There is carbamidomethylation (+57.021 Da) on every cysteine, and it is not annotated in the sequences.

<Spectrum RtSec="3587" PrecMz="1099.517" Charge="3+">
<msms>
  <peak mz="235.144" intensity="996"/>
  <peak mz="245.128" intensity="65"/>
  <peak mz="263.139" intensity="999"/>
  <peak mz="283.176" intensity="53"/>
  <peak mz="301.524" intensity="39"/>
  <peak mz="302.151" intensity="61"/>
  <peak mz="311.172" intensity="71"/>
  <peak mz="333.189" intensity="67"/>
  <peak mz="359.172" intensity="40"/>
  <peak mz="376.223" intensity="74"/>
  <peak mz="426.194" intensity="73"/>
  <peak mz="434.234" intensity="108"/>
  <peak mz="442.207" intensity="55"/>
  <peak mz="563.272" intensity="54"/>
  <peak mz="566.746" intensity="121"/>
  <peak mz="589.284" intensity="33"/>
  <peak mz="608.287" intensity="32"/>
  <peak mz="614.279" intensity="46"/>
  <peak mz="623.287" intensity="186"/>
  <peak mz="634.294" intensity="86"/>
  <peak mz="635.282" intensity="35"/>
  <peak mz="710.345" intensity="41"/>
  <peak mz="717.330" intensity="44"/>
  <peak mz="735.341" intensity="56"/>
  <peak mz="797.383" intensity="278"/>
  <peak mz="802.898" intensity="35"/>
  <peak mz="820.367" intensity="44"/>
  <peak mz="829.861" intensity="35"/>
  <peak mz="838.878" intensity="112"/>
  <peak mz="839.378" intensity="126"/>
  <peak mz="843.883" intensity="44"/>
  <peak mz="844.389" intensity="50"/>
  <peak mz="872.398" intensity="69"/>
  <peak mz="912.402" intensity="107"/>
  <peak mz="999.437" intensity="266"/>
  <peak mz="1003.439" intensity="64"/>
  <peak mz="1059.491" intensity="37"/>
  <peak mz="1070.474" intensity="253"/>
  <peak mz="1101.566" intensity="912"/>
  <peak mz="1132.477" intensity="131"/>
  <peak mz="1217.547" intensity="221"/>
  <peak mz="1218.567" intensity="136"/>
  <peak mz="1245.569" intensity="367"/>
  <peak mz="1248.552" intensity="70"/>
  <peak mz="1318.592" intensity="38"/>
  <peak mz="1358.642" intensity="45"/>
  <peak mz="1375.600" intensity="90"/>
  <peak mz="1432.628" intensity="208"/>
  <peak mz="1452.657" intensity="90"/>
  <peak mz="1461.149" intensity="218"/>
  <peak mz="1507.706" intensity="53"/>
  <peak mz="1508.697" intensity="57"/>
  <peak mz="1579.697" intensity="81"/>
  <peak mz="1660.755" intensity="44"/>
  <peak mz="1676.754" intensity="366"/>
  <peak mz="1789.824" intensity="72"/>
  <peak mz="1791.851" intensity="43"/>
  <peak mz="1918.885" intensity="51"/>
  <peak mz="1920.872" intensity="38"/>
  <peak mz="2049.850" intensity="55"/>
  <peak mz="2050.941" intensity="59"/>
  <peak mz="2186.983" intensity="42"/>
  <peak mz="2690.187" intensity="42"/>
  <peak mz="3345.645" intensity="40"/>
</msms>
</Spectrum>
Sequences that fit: {"YVIPGGVDAHTHMELPFGGTFASDSFETGTR": "99%"}
Modifications: none
Elemental formula: C147H214N38O47S
Monoisotopic mass: 3295.5244 Da
Order not shown by the fragments: Y1-V2, P4-D8, A9-T11, H12-M13, G29-R31
Fragment assignments:
263.14 → b2
235.14 → a2
1676.75 → y16
797.38 → y7
999.44 → y9
1070.47 → y10
1217.55 → y11
1461.15 → y28^2
1432.63 → y14
839.38 → y16^2+i
838.88 → y16^2
434.23 → y4
912.40 → y8
1452.66 → y28-17^2
1375.60 → y13
1579.70 → y15
376.22 → b3
1789.82 → y17
311.17 → PGGV internal
1248.55 → y23^2
333.19 → y3
245.13 → b2-18
302.15 → PFG internal
1508.70 → y29-18^2
563.27 → y5
1507.71 → b14
1918.89 → y18
1358.64 → b26-18^2
2186.98 → y20
710.35 → y6
359.17 → PFGG internal
1318.59 → y12
829.86 → y16-18^2

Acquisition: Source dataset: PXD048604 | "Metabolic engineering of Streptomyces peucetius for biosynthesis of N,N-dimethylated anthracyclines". The sample material stems from Streptomyces peucetius subsp. caesius. Proteolytic enzyme: trypsin. Fragmentation: HCD; instrument: Q Exactive HF.